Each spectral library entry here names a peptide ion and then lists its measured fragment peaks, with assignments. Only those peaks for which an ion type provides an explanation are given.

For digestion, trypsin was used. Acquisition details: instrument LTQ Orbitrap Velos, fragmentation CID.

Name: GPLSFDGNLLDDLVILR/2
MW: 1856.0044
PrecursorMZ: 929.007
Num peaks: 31
288.2017 12 y2
401.2853 69 y3
500.3541 32 y4
599.2827 10 b6-18
613.4384 38 y5
617.2924 33 b6
728.4640 48 y6
771.3240 10 b8-17
795.4301 16 y14(2+)
843.4919 82 y7
883.4279 7 b9-18
884.4126 44 b9-17
901.4422 11 b9
956.5753 100 y8
996.5051 8 b10-18
997.4972 22 b10-17
1014.5258 11 b10
1069.6615 48 y9
1129.5498 23 b11
1183.7002 18 y10
1240.7218 81 y11
1244.5778 13 b12
1340.6277 7 b13-17
1355.7465 59 y12
1438.7251 9 b14-18
1439.7080 19 b14-17
1456.7223 31 b14
1502.8137 25 y13
1569.8094 17 b15
1589.8492 20 y14
1682.9001 13 b16
Chance of being right: 0.99

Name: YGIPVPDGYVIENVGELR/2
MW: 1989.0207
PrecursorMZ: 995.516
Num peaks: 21
409.2059 2 PVPD internal
474.2663 4 y4
502.3023 6 a5
530.2965 15 b5
573.3336 2 y5
687.3768 6 y6
730.8713 40 y13(2+)
742.3782 4 b7
816.4191 9 y7
819.9253 3 y15-18(2+)
828.9321 100 y15(2+)
885.4719 6 y16(2+)
929.5046 9 y8
962.4594 4 b9
1028.5758 7 y9
1061.5315 3 b10
1174.6146 3 b11
1248.6571 9 y11
1460.7341 64 y13
1516.7626 3 b14
1656.8491 5 y15
Chance of being right: 0.99